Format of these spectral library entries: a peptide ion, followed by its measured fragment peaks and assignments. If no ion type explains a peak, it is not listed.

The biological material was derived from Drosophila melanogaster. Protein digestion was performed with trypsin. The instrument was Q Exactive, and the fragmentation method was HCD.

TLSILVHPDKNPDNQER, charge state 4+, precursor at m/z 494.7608
101.071 [14] "immonium Q"; 110.072 [32] "immonium H"; 173.128 [46] "int LS-CO"; 175.119 [11] "y1"; 187.144 [100] "a2"
199.180 [17] "int IL-CO"; 201.123 [28] "int LS"; 213.087 [3] "int PD"; 215.139 [13] "b2"; 227.175 [11] "int IL"
235.120 [5] "int HP"; 237.135 [8] "int VH"; 314.207 [12] "int LSI"; 350.218 [14] "int LVH"; 379.675 [10] "y6++"
432.220 [3] "y3"; 450.543 [4] "y11+++"; 455.225 [7] "int PDKN"; 546.263 [21] "y4"; 598.272 [5] "y10-NH3++"
606.783 [15] "y10++"; 661.289 [7] "y5"; 666.308 [8] "y11-H2O++"; 666.807 [8] "y11-H2O++ isotope"; 675.313 [10] "y11++"
758.341 [31] "y6"; 781.388 [8] "y13++"; 872.381 [8] "y7"; 1000.484 [6] "y8"; 1115.506 [4] "y9"
1195.540 [3] "y10-NH3"; 1212.559 [15] "y10"
Confidence in the match: secure, 99%

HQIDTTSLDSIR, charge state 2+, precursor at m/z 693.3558
101.071 [8] "immonium Q"; 110.071 [100] "immonium H"; 173.129 [5] "int SL-CO"; 175.119 [19] "y1"; 201.123 [3] "int SL"
248.114 [8] "b2-H2O"; 249.098 [28] "b2-NH3"; 266.124 [51] "b2"; 288.203 [3] "y2"; 361.197 [13] "b3-H2O"
375.235 [28] "y3"; 379.207 [7] "b3"; 490.260 [3] "y4"; 494.235 [5] "b4"; 603.341 [5] "y5"
615.816 [6] "y11-H2O++"; 690.378 [10] "y6"; 791.426 [9] "y7"; 892.472 [27] "y8"; 1007.500 [34] "y9"
1120.584 [60] "y10"; 1230.620 [4] "y11-H2O"; 1231.626 [7] "y11-NH3"; 1248.642 [22] "y11"
Confidence in the match: secure, 99%

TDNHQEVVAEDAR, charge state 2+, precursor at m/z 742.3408
101.072 [7] "immonium Q"; 110.071 [54] "immonium H"; 175.119 [15] "y1"; 246.156 [100] "y2"; 440.188 [18] "a4"
468.183 [15] "b4"; 490.225 [8] "y4"; 561.263 [14] "y5"; 577.281 [18] "y10++"; 596.239 [10] "b5"
634.310 [6] "y11++"; 660.328 [18] "y6"; 708.248 [7] "b6-NH3"; 725.285 [10] "b6"; 733.828 [10] "precursor-NH3++"
734.328 [10] "precursor-NH3++ isotope"; 759.395 [22] "y7"; 824.352 [9] "b7"; 888.448 [46] "y8"; 923.423 [8] "b8"
999.468 [10] "y9-NH3"; 1016.507 [27] "y9"
Confidence in the match: secure, 99%

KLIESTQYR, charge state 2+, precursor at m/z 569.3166
101.108 [13] "a1"; 102.055 [7] "immonium E"; 136.076 [6] "immonium Y"; 175.119 [13] "y1"; 214.191 [5] "a2"
224.176 [9] "b2-H2O"; 225.160 [7] "b2-NH3"; 242.186 [9] "b2"; 327.275 [4] "a3"; 337.259 [7] "b3-H2O"
355.270 [6] "b3"; 560.806 [5] "precursor-NH3++"; 567.282 [8] "y4"; 654.319 [39] "y5"; 765.354 [5] "y6-H2O"
783.362 [54] "y6"; 879.424 [5] "y7-NH3"; 896.447 [100] "y7"; 1009.530 [50] "y8"
Confidence in the match: secure, 99%